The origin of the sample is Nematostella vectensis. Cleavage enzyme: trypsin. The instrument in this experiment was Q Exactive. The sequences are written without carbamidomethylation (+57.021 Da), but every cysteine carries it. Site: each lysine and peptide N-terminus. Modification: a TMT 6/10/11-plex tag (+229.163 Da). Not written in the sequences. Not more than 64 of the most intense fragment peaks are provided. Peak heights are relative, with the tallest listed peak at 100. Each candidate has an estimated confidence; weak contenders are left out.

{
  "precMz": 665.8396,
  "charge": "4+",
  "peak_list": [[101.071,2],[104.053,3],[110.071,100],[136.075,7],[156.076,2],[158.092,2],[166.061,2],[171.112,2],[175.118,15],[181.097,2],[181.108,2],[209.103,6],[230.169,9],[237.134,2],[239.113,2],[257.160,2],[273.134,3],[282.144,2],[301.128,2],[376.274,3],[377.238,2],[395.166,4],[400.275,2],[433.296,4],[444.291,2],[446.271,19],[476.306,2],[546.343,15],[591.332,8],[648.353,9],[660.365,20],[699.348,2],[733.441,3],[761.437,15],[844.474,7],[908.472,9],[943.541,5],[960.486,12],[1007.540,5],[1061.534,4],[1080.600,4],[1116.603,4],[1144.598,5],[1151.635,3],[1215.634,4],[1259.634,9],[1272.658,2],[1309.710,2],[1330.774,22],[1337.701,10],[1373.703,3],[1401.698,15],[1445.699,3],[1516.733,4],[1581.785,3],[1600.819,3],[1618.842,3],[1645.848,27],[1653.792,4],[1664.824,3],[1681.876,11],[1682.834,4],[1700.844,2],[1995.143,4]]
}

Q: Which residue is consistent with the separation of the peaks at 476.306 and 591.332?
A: Delta = 115.026; match: aspartate (D) (residue mass 115.027).

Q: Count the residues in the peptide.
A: It has 22 residues.

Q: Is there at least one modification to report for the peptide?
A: Yes; oxidation on M6.

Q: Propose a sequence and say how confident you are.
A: FVDGLM[Oxidation]VHAGEPTTHYVDTAVR
ID confidence: 0.99

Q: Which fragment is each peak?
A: y1 at 175.118, y4 at 446.271, y6 at 660.365, y8 at 960.486, y9 at 1061.534, y11 at 1259.634, y13 at 1445.699, y14 at 1516.733, y15 at 1653.792, b1 at 377.238, b2 at 476.306, b3 at 591.332, b4 at 648.353, b5 at 761.437, b6 at 908.472, b7 at 1007.540, b8 at 1144.598, b9 at 1215.634, b10 at 1272.658, b11 at 1401.698, b14 at 1700.844, y1-NH3 at 158.092, y2-NH3 at 257.160, b6-CH4SO at 844.474, b7-CH4SO at 943.541, b8-CH4SO at 1080.600, b9-CH4SO at 1151.635, b11-CH4SO at 1337.701, b13-H2O at 1581.785, b14-H2O at 1682.834, a5 at 733.441, a8 at 1116.603, a11 at 1373.703, internal GL at 171.112, internal HA-CO at 181.108, internal HA at 209.103, internal VH at 237.134, internal TH at 239.113, internal HY-CO at 273.134, internal HY at 301.128, internal HAGE at 395.166, internal PTTHYV at 699.348, imm M at 104.053, imm H at 110.071, imm Y at 136.075, cleaved tag at 230.169

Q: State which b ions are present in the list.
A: b1, b2, b3, b4, b5, b6, b7, b8, b9, b10, b11 and b14.